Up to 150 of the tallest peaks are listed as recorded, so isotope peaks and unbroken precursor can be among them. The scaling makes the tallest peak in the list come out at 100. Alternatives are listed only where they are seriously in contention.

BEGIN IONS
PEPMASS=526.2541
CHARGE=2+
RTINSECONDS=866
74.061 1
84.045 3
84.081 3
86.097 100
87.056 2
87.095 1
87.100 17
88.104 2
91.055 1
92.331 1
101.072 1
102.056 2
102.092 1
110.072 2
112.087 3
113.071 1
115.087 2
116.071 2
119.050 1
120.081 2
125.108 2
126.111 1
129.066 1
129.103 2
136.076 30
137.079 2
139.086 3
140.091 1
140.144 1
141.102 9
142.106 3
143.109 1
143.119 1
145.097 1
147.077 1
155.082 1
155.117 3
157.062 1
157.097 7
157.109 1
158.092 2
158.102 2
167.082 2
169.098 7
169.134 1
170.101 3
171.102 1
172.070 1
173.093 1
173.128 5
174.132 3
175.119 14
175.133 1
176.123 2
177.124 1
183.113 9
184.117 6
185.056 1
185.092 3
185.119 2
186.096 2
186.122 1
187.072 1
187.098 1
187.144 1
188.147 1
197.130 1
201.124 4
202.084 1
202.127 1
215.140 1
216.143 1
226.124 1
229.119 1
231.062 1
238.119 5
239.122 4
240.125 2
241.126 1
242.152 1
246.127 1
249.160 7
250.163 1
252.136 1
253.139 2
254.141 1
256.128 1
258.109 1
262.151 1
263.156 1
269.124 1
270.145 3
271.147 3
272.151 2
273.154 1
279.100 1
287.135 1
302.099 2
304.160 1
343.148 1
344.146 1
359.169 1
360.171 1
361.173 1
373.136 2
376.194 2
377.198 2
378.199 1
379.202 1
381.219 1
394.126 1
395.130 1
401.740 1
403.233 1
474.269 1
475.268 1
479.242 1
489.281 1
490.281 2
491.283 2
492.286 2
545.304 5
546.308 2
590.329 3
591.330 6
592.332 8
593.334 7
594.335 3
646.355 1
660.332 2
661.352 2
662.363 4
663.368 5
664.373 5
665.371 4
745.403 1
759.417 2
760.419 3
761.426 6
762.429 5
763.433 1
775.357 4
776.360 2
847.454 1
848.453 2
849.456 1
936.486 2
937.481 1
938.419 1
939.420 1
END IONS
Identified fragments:
86.097,immonium L/I
136.076,immonium Y
87.100,immonium L/I 13C
175.119,y_1
249.160,a_2
545.304,y_5
775.357,y_7
201.124,internal VE-CO
112.087,immonium R-NH3
84.045,immonium E-H2O
660.332,y_6
137.079,immonium Y 13C
302.099,internal DDA
373.136,internal DDAA
102.056,immonium E
546.308,y_5 13C
158.092,y_1-NH3
176.123,y_1 13C
776.360,y_7 13C
88.104,immonium L/I 13C2
474.269,y_4
258.109,internal DAA
287.135,y_2-NH3
938.419,y_8
202.127,internal VE-CO 13C
304.160,y_2
229.119,internal VE
157.109,y_1-H2O
939.420,y_8 13C
231.062,internal DD
403.233,y_3
250.163,a_2 13C
187.072,internal DA
394.126,internal YDD
475.268,y_4 13C
242.152,internal AAV
177.124,y_1 13C2
Plausible peptides: {"IYDDAAVER": "firm, 98%"}
Mods: none
Precursor mass error: -4.3 ppm
Share of listed intensity explained: 49%
Measured neutral mass: 1050.494 Da

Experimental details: Digested with trypsin. Peptides were fragmented with HCD.